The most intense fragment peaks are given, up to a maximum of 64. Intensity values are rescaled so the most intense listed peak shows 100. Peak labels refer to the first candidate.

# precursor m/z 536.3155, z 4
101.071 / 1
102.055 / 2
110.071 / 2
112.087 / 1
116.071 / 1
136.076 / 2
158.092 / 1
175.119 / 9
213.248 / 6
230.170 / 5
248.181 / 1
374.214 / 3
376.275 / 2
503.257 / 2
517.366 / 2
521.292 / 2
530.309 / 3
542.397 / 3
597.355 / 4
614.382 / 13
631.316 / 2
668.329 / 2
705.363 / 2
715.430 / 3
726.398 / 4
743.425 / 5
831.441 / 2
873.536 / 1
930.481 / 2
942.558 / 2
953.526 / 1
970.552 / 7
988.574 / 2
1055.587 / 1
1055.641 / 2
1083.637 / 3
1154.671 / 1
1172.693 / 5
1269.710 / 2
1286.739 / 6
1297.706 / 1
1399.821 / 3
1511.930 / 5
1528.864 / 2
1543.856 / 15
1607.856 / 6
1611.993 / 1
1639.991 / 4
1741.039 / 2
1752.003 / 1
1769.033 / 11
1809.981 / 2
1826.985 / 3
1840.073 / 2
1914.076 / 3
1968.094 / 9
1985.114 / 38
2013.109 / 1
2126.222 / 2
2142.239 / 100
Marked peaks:
Imm-Q 101.071
Imm-E 102.055
Imm-R-17 112.087
y1-17 158.092
y1 175.119
intact tag 230.170
y3 374.214
y4 503.257
y7(2+) 530.309
b3-17 597.355
b3 614.382
y5 631.316
a4 715.430
b4-17 726.398
b4 743.425
a6 942.558
b6-17 953.526
b6 970.552
y6 988.574
a7 1055.641
b7 1083.637
b8 1154.671
y8 1172.693
y9-17 1269.710
y9 1286.739
y10 1399.821
b9 1511.930
y11 1528.864
a10 1611.993
b10 1639.991
a11 1741.039
b11-17 1752.003
b11 1769.033
b12 1840.073
precursor 2142.239
Candidates, best first:
1. [TMT6plex]-LRDEINLAK[TMT6plex]QEAQR (confident)
Monoisotopic mass: 2141.2322 Da
Precursor mass error: +0.3 ppm
Explained intensity: 66%
Backbone bonds with an ion: 11 of 13
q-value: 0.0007
Protein match: Stromal interaction molecule 1 (STIM1, Q13586)
Position in protein: 286-299

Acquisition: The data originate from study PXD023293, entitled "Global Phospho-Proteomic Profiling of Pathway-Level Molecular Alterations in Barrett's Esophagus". Species sampled: Homo sapiens. The proteins were cleaved with trypsin. Which instrument? Q Exactive HF-X. Note that fragments of known charge are reported as if singly charged.